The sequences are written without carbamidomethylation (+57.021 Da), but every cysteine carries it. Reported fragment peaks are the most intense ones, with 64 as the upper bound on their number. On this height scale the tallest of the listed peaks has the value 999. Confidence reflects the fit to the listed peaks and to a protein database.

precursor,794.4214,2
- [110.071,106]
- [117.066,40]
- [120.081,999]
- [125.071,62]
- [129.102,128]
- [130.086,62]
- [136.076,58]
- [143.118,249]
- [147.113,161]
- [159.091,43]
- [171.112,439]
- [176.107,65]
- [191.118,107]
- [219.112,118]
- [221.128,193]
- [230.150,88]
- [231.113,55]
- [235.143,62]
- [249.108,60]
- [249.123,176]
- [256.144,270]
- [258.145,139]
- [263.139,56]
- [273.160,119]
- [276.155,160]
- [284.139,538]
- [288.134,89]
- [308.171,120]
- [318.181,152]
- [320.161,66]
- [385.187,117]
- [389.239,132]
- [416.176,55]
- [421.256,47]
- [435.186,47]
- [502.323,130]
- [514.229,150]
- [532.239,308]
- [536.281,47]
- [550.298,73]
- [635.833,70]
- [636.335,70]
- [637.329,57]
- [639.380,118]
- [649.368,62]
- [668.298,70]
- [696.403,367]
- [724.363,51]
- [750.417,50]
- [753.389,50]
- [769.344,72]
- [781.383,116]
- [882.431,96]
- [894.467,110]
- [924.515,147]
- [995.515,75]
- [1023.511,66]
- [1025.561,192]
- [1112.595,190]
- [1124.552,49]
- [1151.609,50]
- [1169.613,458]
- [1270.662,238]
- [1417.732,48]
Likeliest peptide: VAFTGSTEVGHLIQ(deam)K
Match confidence: 0.99
Chemical formula: C71H114N18O23
Error: -1.4 ppm
Explained intensity: 63%
Bond coverage: 12 of 14
Source protein: Aldehyde dehydrogenase X, mitochondrial (ALDH1B1, P30837)
Species: Homo sapiens
Neutral mass: 1586.828 Da
What each peak is: 110.071 = Imm-H, 120.081 = Imm-F, 129.102 = y(1)-H2O, 130.086 = y(1)-NH3, 143.118 = a(2), 147.113 = y(1), 171.112 = b(2), 191.118 = int. AF-CO, 219.112 = int. AF, 221.128 = int. FT-CO, 231.113 = int. FT-H2O, 249.123 = int. FT, 258.145 = y(2)-H2O, 276.155 = y(2), 308.171 = int. GHL, 318.181 = b(3), 320.161 = int. AFT, 389.239 = y(3), 421.256 = int. GHLI, 502.323 = y(4), 635.833 = y(12)++, 636.335 = y(12)++ isotope, 639.380 = y(5), 696.403 = y(6), 924.515 = y(8), 1025.561 = y(9), 1112.595 = y(10), 1151.609 = y(11)-H2O, 1169.613 = y(11), 1270.662 = y(12), 1417.732 = y(13)

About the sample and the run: Sampled organism(s): Homo sapiens. Sample conditions: clinical group: histologically normal; time: adult; material: liver; extract: basic reversed-phase peptide fractionation; method: basic reversed-phase fractionation, LTQ Orbitrap Velos; fraction: 20. The peptides result from digestion with trypsin. Method used for fragmentation: HCD.